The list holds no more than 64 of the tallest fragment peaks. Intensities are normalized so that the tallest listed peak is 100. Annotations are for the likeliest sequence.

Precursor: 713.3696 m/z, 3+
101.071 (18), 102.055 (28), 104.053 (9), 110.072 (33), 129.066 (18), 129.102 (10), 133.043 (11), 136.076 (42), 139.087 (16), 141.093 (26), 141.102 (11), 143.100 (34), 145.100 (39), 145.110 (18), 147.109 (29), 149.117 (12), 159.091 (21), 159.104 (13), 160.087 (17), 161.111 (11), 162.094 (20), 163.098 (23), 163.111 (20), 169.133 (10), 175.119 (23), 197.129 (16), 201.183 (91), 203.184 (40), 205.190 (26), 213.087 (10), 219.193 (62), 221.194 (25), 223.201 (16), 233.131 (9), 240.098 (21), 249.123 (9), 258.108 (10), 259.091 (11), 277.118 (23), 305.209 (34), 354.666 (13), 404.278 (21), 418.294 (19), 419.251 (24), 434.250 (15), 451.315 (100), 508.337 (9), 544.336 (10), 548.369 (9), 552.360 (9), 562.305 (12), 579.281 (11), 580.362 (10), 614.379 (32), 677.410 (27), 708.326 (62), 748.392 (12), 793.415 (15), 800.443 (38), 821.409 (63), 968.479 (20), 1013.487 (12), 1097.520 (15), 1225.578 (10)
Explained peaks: 451.315: y1; 614.379: y2; 800.443: y4; 419.251: b1; 579.281: b2; 708.326: b3; 821.409: b4; 968.479: b5; 1097.520: b6; 1225.578: b7; 793.415: a4; 101.071: imm(Q); 102.055: imm(E); 133.043: imm(C(cam)); 136.076: imm(Y); 305.209: tag ion
Best candidate: (+304.21)-NC(+57.02)ELFEQLGEYK(+304.21)
Probability: 0.99
Chemical formula: C81[13C]14H148N22[15N]2O29S
Protein's organism: Homo sapiens
Precursor neutral mass: 2137.087 Da

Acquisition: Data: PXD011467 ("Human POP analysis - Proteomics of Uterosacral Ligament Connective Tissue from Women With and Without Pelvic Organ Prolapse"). Taxonomy: Homo sapiens. Recorded for this sample: material: uterosacral ligament connective tissue. Protease used: trypsin. MS instrument: Q Exactive.